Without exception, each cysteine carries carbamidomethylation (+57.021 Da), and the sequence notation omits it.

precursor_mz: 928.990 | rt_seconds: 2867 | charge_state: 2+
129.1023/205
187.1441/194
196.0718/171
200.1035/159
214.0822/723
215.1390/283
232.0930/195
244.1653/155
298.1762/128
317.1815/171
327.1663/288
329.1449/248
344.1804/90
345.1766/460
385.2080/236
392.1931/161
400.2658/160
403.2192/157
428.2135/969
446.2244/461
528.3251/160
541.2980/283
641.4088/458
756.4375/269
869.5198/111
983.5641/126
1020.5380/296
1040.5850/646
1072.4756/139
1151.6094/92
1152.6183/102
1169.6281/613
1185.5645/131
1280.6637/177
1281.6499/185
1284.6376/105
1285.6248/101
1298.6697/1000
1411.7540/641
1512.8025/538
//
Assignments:
129.1023 → y1-H2O
187.1441 → internal TL-CO
214.0822 → b2-H2O
215.1390 → internal TL
232.0930 → b2
244.1653 → y2
317.1815 → a3
327.1663 → b3-H2O
344.1804 → internal TIE
345.1766 → b3
400.2658 → y3
428.2135 → b4-H2O
446.2244 → b4
528.3251 → y4
541.2980 → b5-H2O
641.4088 → y5
756.4375 → y6
869.5198 → y7
983.5641 → y8
1040.5850 → y9
1151.6094 → y10-H2O
1152.6183 → y10-H2O iso1
1169.6281 → y10
1280.6637 → y11-H2O
1281.6499 → y11-NH3
1298.6697 → y11
1411.7540 → y12
1512.8025 → y13
Plausible peptides:
1. [Carbamyl]-STLTIEEGNLDIQRPK - 0.99
Molecular formula: C78H133N23O29
Monoisotopic mass: 1855.9640 Da
Cleavages seen: 13 of 15
Protein match: Nuclear inhibitor of protein phosphatase 1 (PPP1R8, Q12972)
Species: Homo sapiens
Measured neutral mass: 1855.965 Da
Residues the ladder does not order: S1-T2, P15-K16

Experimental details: Species: Homo sapiens. Sample conditions: clinical group: histologically normal; time: adult; material: monocytes; extract: basic reversed-phase peptide fractionation; method: basic reversed-phase fractionation, LTQ Orbitrap Elite; fraction: 17. The fragments were produced by HCD.